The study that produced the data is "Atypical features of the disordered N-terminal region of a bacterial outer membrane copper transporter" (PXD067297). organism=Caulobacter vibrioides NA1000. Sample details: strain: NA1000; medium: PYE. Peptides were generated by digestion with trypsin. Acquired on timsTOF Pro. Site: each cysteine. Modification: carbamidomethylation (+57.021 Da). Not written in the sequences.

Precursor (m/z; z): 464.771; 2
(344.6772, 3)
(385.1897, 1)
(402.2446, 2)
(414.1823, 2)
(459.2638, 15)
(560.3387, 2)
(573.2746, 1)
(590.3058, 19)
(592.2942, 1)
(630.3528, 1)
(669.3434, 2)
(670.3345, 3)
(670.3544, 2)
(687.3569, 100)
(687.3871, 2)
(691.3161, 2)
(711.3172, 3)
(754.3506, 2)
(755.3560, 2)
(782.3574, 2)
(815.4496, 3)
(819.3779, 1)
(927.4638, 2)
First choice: LKPMGGAVR (0.99)
Modifications: none
Calculated monoisotopic mass: 927.5324 Da
Matched intensity: 82%
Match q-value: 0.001
Species: Caulobacter vibrioides
Observed mass: 927.527 Da
Termini: one end was not made by the enzyme
Fragment annotation: 402.2446 y4, 459.2638 y5, 590.3058 y6, 687.3569 y7, 815.4496 y8, 573.2746 y6-NH3, 670.3345 y7-NH3